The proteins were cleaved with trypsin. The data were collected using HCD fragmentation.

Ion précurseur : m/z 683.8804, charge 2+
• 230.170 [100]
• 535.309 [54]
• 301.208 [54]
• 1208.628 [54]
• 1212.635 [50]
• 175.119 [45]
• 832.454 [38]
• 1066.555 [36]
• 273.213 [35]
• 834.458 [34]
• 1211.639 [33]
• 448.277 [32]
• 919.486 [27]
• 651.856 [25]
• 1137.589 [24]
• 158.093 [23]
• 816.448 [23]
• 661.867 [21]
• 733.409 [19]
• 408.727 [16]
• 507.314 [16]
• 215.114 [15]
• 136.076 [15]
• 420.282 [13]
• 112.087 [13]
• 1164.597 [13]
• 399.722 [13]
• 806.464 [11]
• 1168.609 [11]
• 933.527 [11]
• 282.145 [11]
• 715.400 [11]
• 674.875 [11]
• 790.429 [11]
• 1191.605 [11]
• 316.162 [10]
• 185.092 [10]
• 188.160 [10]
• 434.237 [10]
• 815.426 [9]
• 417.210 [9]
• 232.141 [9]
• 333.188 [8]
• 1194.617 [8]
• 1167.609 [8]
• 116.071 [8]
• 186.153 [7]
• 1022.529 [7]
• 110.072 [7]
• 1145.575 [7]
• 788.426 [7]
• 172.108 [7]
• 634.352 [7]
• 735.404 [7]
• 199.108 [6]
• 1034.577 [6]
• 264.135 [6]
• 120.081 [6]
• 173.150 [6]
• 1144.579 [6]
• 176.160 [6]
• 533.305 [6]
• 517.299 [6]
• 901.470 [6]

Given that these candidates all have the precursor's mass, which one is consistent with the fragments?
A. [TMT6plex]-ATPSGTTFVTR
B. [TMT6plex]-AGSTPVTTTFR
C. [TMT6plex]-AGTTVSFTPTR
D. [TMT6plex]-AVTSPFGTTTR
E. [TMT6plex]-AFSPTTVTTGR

E fits best. A count of matched b and y ions gives 3 for A, 3 for B, 3 for C, 3 for D and 17 for E.

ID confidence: firm, 99%
Peak assignments:
112.087	Imm-R-NH3
120.081	Imm-F
158.093	y1-NH3
175.119	y1
185.092	internal-SP
199.108	internal-PT
215.114	y2-NH3
230.170	whole tag
232.141	y2
273.213	a1
301.208	b1
316.162	y3-NH3
333.188	y3
417.210	y4-NH3
420.282	a2
434.237	y4
448.277	b2
507.314	a3
517.299	b3-H2O
533.305	y5
535.309	b3
634.352	y6
674.875	parent-H2O²⁺
715.400	b5-H2O
733.409	b5
735.404	y7
806.464	a6
815.426	y8-NH3
816.448	b6-H2O
832.454	y8
834.458	b6
901.470	y9-H2O
919.486	y9
933.527	b7
1034.577	b8
1066.555	y10